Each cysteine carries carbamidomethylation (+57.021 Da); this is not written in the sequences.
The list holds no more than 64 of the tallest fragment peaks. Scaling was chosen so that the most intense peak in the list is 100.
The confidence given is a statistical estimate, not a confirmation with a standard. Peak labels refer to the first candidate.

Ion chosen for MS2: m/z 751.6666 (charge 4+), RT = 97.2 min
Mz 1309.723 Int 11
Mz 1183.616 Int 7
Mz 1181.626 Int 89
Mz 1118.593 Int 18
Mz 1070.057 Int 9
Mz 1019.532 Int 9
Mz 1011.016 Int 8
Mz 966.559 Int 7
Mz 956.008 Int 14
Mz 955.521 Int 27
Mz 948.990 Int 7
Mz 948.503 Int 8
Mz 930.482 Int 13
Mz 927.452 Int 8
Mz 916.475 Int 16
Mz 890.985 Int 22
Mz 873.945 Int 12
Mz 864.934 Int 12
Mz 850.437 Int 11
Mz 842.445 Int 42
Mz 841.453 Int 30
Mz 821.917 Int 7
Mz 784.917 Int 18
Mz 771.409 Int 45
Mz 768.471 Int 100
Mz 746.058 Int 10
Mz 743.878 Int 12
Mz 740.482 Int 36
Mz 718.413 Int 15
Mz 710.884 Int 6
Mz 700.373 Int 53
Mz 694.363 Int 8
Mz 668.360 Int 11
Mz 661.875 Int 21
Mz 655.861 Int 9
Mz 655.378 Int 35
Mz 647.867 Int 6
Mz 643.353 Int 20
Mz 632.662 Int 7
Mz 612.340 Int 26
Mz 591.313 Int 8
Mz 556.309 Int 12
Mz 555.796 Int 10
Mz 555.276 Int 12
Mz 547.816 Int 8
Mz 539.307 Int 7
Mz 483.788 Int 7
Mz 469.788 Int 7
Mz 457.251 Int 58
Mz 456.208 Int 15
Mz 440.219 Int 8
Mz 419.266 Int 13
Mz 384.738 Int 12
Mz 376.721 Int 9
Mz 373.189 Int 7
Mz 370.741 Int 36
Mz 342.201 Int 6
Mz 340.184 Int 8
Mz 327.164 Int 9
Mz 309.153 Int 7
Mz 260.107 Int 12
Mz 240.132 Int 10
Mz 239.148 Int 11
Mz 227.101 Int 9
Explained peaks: 457.251 is y4, 556.309 is y5, 643.353 is y6, 700.373 is y7, 771.409 is y8, 842.445 is y9, 955.521 is y10, 1181.626 is y12, 591.313 is y12 2+, 1309.723 is y13, 784.917 is y15 2+, 841.453 is y16 2+, 890.985 is y17 2+, 1019.532 is y19 2+, 1070.057 is y20 2+, 1118.593 is y21 2+, 746.058 is y21 3+, 655.378 is b6, 768.471 is b7, 384.738 is b7 2+, 966.559 is b9, 483.788 is b9 2+, 547.816 is b10 2+, 612.340 is b11 2+, 661.875 is b12 2+, 718.413 is b13 2+, 440.219 is y4-NH3, 710.884 is y14-NH3 2+, 1011.016 is y19-NH3 2+, 539.307 is b10-NH3 2+, 227.101 is int(PE), 260.107 is int(MQ), 309.153 is int(PTQ-H2O), 327.164 is int(PTQ), 340.184 is int(PEL), 342.201 is int(EVL), 373.189 is int(LMQ), 456.208 is int(PTQE), 555.276 is int(PTQEV), 668.360 is int(PTQEVL)
Candidate: IRDKAAIPTQEVLMQKPELAAGSVPNAR
Confidence in the match: 0.99
Calculated monoisotopic mass: 3002.6335 Da; Share of listed intensity explained: 74%; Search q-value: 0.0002; Neutral mass: 3002.637 Da; Order taken from the database: I1-A6, M14-Q15, P17-E18, P25-R28

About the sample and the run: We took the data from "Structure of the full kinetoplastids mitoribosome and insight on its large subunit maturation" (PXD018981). Species in the dataset: Leishmania tarentolae and Trypanosoma cruzi cruzi. Proteolytic enzyme: trypsin. The instrument used was Q Exactive.